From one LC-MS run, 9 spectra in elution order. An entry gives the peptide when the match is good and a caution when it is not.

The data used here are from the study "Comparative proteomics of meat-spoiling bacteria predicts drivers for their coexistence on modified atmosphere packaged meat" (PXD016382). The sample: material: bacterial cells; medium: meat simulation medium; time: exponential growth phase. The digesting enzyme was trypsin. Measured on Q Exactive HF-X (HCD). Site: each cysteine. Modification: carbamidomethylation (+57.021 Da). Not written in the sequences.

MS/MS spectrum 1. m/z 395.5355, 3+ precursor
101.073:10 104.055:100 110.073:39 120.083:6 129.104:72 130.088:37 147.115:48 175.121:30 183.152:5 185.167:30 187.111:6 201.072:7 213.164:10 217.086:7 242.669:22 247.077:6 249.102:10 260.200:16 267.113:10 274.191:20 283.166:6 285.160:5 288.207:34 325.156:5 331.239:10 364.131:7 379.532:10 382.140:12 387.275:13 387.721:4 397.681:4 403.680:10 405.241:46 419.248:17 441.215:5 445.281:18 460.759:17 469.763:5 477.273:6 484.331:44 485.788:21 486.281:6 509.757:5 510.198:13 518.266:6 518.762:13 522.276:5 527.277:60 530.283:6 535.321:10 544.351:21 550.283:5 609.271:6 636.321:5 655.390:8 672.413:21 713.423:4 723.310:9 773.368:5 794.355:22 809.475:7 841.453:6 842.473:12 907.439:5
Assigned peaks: y1+ (147.115) | y2+ (260.200) | y3+ (331.239) | y4+ (445.281) | y5+ (544.351) | y6+ (672.413) | y7+ (809.475) | y7++ (405.241) | y8++ (469.763) | y9++ (527.277) | b2+ (247.077) | y1-H2O+ (129.104) | y1-NH3+ (130.088) | y6-NH3+ (655.390) | y8-H2O++ (460.759) | y9-H2O++ (518.266) | y9-NH3++ (518.762) | internal EH-H2O (249.102) | internal EH (267.113) | internal VNA (285.160) | internal DEH-H2O (364.131) | internal DEH (382.140) | internal DEHQ (510.198) | Imm-Q (101.073) | Imm-M (104.055) | Imm-H (110.073)
Suggested sequence: MDEHQVNALK
Assignment confidence: 0.99
Not ruled out: none in contention
Elemental formula: C49H81N15O17S; Monoisotopic mass: 1183.5656 Da; Precursor mass error: +16.1 ppm; Intensity explained: 59%; Stretches of unproven order: none

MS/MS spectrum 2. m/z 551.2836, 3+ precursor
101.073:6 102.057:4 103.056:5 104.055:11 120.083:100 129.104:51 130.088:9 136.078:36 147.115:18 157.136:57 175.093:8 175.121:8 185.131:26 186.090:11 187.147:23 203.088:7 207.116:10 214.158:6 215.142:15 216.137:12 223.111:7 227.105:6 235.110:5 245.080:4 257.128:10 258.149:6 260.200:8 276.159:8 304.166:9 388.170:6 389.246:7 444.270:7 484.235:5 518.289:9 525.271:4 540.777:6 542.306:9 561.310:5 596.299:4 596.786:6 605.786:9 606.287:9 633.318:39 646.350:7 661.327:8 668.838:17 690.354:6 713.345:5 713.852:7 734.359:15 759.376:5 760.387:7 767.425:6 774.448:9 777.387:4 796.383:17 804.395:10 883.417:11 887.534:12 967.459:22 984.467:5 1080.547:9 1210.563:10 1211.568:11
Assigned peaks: y1+ (175.121) | y2+ (304.166) | y4+ (561.310) | y5+ (690.354) | y6+ (804.395) | y7+ (967.459) | y7++ (484.235) | y8+ (1080.547) | y8++ (540.777) | y10++ (633.318) | y11++ (668.838) | y12++ (734.359) | b2+ (185.131) | y9-NH3++ (596.299) | a2+ (157.136) | internal AGQ (257.128) | internal MAGQ (388.170) | Imm-Q (101.073) | Imm-E (102.057) | Imm-M (104.055) | Imm-Y (136.078)
Suggested sequence: AIMAGQIYNEKEER
Assignment confidence: 0.99
Not ruled out: none in contention
Elemental formula: C70H114N20O24S; Monoisotopic mass: 1650.8036 Da; Precursor mass error: +15.4 ppm; Intensity explained: 38%; Stretches of unproven order: A1-I2, G5-Q6, K11-E12
Probably co-isolated: TIIKDAAELK (2+, m/z 551.34): y1+ (147.115) | b2+ (215.142) | y2+ (260.200) | y3+ (389.246) | y6+ (646.350) | y7+ (774.448) | y8+ (887.534)

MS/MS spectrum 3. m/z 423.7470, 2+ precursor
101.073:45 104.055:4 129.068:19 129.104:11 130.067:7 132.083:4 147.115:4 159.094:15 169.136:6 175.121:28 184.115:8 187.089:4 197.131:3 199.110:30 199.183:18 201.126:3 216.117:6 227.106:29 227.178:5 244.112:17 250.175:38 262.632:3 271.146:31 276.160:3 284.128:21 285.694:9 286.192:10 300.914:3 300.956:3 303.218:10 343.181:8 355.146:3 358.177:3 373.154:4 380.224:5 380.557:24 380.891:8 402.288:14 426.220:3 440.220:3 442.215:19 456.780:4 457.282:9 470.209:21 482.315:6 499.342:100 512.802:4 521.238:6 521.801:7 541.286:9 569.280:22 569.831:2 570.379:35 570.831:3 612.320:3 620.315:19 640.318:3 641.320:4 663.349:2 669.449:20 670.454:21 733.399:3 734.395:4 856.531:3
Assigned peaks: y1+ (147.115) | y2+ (276.160) | y5+ (521.238) | y6+ (620.315) | y7+ (733.399) | b2+ (227.178) | y1-H2O+ (129.104) | a2+ (199.183) | Imm-M (104.055)
Suggested sequence: LIVGGMEK
Assignment confidence: 0.90
Not ruled out: none in contention
Elemental formula: C37H67N9O11S; Monoisotopic mass: 845.4681 Da; Precursor mass error: +13.4 ppm; Intensity explained: 9%; Stretches of unproven order: G4-M6
Probably co-isolated: GAPEGWVAPVKR (3+, m/z 422.91): b2+ (129.068) | y1+ (175.121) | y2+ (303.218) | y3+ (402.288) | y4+ (499.342) | y5+ (570.379) | y6+ (669.449)

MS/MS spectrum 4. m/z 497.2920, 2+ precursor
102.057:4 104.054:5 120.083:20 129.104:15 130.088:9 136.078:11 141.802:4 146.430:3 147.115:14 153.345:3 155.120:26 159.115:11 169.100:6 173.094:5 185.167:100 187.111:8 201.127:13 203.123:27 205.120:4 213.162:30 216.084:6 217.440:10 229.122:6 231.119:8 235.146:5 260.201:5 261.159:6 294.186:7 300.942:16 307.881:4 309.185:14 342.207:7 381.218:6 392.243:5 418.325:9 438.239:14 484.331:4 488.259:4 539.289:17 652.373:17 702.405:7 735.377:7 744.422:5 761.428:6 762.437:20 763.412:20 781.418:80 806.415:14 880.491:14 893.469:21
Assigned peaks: y1+ (147.115) | y2+ (294.186) | y3+ (381.218) | y4+ (438.239) | y5+ (539.289) | y6+ (652.373) | y7+ (781.418) | y8+ (880.491) | b2+ (213.162) | b3+ (342.207) | y1-H2O+ (129.104) | y1-NH3+ (130.088) | y7-H2O+ (763.412) | a2+ (185.167) | internal VE-CO (201.127) | internal VE (229.122) | Imm-E (102.057) | Imm-F (120.083)
Suggested sequence: LVELTGSFK
Assignment confidence: 0.99
Not ruled out: none in contention
Elemental formula: C46H76N10O14; Monoisotopic mass: 992.5542 Da; Precursor mass error: +15.3 ppm; Intensity explained: 58%; Stretches of unproven order: none

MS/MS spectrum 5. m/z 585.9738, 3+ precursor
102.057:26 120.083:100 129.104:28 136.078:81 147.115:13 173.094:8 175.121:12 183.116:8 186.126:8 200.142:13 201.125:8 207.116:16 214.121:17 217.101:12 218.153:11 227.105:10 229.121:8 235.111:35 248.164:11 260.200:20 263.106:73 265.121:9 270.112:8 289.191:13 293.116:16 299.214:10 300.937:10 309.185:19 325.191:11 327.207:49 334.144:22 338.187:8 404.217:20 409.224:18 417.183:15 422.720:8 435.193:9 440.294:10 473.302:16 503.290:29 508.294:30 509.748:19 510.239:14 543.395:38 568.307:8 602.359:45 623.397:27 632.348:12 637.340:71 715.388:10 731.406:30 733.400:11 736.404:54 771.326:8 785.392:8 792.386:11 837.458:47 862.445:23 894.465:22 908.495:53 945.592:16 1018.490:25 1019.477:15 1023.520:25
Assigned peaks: y1+ (147.115) | y2+ (218.153) | y3+ (289.191) | y4+ (404.217) | y5+ (503.290) | y6+ (602.359) | y7+ (731.406) | y8+ (894.465) | y9+ (1023.520) | b6+ (632.348) | b7+ (733.400) | b8+ (862.445) | y1-H2O+ (129.104) | y2-H2O+ (200.142) | y2-NH3+ (201.125) | b7-H2O+ (715.388) | b8-H2O++ (422.720) | internal GKL (299.214) | Imm-E (102.057) | Imm-F (120.083) | Imm-Y (136.078)
Suggested sequence: FGKLDATEYEVVDAAK
Assignment confidence: 0.99
Not ruled out: none in contention
Elemental formula: C79H122N18O27; Monoisotopic mass: 1754.8727 Da; Precursor mass error: +15.3 ppm; Intensity explained: 37%; Stretches of unproven order: F1-A6
Probably co-isolated: FDATVEVAYR (2+, m/z 585.80): y1+ (175.121) | b2+ (263.106) | b3+ (334.144) | y2+ (338.187) | y3+ (409.224) | b4+ (435.193) | y4+ (508.294) | y5+ (637.340) | y6+ (736.404) | y7+ (837.458) | y8+ (908.495)

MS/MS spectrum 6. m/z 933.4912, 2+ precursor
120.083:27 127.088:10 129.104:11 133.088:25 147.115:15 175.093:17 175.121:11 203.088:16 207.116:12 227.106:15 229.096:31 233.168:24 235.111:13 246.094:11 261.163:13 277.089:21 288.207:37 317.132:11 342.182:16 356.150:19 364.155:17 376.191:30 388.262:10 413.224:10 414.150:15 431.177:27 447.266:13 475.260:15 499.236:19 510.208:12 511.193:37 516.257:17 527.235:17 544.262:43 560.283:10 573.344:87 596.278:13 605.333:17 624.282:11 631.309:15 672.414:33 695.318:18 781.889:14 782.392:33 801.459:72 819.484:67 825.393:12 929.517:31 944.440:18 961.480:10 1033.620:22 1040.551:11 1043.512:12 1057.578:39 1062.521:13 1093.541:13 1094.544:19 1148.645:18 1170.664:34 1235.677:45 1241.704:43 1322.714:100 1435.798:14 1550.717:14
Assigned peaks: y1+ (147.115) | y3+ (388.262) | y5+ (573.344) | y6+ (672.414) | y7+ (819.484) | y9+ (1033.620) | y10+ (1148.645) | y11+ (1235.677) | y12+ (1322.714) | y13+ (1435.798) | b2+ (203.088) | b3+ (317.132) | b4+ (431.177) | b5+ (544.262) | y1-H2O+ (129.104) | b4-NH3+ (414.150) | b5-NH3+ (527.235) | a2+ (175.093) | internal NNL (342.182) | Imm-F (120.083)
Suggested sequence: AMNNLSSDTIFVGQQLK
Assignment confidence: 0.99
Not ruled out: none in contention
Elemental formula: C80H132N22O27S; Monoisotopic mass: 1864.9353 Da; Precursor mass error: +17.4 ppm; Intensity explained: 41%; Stretches of unproven order: A1-M2, T9-I10, G13-Q14, Q15-L16

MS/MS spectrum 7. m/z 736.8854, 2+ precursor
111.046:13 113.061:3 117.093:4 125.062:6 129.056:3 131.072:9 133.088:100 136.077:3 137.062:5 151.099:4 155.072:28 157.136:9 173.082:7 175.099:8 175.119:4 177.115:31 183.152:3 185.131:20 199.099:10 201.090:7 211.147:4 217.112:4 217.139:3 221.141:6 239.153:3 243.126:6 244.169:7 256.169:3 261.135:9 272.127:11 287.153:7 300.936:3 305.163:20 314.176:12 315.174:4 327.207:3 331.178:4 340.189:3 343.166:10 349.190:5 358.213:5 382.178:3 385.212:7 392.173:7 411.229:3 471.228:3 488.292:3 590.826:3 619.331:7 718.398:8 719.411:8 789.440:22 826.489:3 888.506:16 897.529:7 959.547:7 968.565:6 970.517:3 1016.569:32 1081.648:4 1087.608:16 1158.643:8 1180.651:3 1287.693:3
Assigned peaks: y8+ (970.517) | y10+ (1180.651) | y10++ (590.826) | Imm-Y (136.077)
Suggested sequence: YEPLNLYTNFAK
Assignment confidence: 0.60
Not ruled out: none in contention

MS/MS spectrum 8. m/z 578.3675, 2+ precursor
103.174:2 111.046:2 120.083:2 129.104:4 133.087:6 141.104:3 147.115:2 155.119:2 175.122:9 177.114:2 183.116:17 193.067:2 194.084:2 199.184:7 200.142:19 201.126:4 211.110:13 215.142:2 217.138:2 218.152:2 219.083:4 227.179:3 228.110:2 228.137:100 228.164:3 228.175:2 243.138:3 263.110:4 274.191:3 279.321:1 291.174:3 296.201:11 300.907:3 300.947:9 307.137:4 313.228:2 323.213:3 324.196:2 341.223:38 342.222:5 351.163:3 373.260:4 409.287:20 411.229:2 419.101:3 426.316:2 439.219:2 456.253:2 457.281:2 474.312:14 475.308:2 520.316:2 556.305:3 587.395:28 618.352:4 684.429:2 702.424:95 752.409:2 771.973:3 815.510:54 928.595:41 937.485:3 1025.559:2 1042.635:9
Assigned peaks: y1+ (175.122) | y2+ (274.191) | y3+ (373.260) | y4+ (474.312) | y5+ (587.395) | y6+ (702.424) | y7+ (815.510) | y8+ (928.595) | y9+ (1042.635) | b2+ (228.137) | b3+ (341.223) | y4-NH3+ (457.281) | b2-NH3+ (211.110) | b3-H2O+ (323.213) | b3-NH3+ (324.196) | a2+ (200.142) | a3+ (313.228) | internal TV-H2O (183.116) | internal LI-CO (199.184) | internal TV (201.126) | internal LT (215.142) | internal LI (227.179) | internal NLID (456.253)
Suggested sequence: LNLIDLTVVR
Assignment confidence: 0.99
Not ruled out: none in contention
Elemental formula: C52H94N14O15; Monoisotopic mass: 1154.7023 Da; Precursor mass error: +15.7 ppm; Intensity explained: 77%; Taxon: Carnobacterium divergens; Stretches of unproven order: none

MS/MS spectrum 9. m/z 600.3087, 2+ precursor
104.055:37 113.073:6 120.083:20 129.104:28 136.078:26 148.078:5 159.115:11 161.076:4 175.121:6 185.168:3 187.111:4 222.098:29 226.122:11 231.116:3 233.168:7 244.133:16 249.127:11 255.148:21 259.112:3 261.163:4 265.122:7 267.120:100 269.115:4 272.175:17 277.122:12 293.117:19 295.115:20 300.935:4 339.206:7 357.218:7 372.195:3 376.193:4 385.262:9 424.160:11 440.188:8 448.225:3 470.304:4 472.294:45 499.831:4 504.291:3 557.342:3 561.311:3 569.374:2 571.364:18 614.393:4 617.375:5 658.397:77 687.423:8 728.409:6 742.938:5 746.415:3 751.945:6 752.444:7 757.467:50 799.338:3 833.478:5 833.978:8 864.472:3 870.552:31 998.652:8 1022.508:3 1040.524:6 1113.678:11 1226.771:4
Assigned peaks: y3+ (448.225) | y4+ (561.311) | y7+ (864.472) | y2-H2O+ (244.133) | a2+ (161.076) | Imm-M (104.055) | Imm-F (120.083)
Suggested sequence: GMFGFVIWDK
Assignment confidence: 0.90
Not ruled out: none in contention
Elemental formula: C59H82N12O13S; Monoisotopic mass: 1198.5845 Da; Precursor mass error: +15.3 ppm; Intensity explained: 10%; Stretches of unproven order: G1-F3, G4-V6, W8-K10